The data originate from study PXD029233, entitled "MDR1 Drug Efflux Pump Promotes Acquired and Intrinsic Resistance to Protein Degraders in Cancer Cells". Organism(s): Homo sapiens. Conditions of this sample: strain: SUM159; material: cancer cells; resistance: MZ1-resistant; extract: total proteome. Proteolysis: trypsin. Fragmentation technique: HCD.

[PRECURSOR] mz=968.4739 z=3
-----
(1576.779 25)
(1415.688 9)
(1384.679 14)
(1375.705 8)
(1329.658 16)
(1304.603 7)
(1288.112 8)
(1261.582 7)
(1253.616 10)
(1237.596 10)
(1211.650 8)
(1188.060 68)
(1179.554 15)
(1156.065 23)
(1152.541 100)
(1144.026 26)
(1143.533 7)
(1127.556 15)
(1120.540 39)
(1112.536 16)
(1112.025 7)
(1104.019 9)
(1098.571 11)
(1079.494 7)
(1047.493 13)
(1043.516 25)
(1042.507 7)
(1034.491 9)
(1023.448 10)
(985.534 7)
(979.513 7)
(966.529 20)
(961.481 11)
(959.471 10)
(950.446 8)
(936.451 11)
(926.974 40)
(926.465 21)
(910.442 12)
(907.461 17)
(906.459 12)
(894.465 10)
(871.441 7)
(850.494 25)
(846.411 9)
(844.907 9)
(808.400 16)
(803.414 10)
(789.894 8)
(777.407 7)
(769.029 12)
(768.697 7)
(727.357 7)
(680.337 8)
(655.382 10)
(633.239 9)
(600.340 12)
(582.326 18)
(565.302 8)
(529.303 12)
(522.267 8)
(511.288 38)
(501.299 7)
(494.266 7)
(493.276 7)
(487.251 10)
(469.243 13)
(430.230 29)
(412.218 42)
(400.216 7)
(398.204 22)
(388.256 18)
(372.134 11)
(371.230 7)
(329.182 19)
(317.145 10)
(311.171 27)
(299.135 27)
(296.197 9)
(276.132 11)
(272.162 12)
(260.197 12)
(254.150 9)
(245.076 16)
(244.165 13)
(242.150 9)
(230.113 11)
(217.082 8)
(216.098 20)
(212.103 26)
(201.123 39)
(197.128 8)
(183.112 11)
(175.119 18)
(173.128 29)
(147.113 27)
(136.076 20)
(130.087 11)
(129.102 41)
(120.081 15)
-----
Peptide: LSQTVAPNC[Carbamidomethyl]FNSSINNIHEM[Oxidation]EIQLK 99%
Precursor error: +1.6 ppm
Matched intensity: 59%
Bond coverage: 13 of 24
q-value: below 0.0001
From protein: Centrosomal protein of 55 kDa (CEP55, Q53EZ4)
What each peak is:
ion	m/z
imm F	120.081
y1-H2O+	129.102
y1-NH3+	130.087
y1+	147.113
a2+	173.128
b2-H2O+	183.112
b2+	201.123
int(PN)	212.103
int(SQ)	216.098
int(QT)	230.113
int(IQ)	242.150
int(TVA-H2O)	254.150
y2+	260.197
int(TVA)	272.162
int(SQT-H2O)	299.135
b3-H2O+	311.171
int(SQT)	317.145
b3+	329.182
y3-NH3+	371.230
int(PNC[Carbamidomethyl])	372.134
y3+	388.256
int(QTVA)	400.216
b4-H2O+	412.218
b4+	430.230
a5+	501.299
b5-H2O+	511.288
y8++	522.267
b5+	529.303
b6-H2O+	582.326
b6+	600.340
y6+	777.407
y7+	906.459
y8+	1043.516
y18++	1104.019
y19-CH4SO++	1120.540
y19-H2O++	1143.533
y19-NH3++	1144.026
y19++	1152.541
y20-CH4SO++	1156.065
y20-NH3++	1179.554
y20++	1188.060
y21++	1237.596
y10-NH3+	1253.616
y22++	1288.112
y11+	1384.679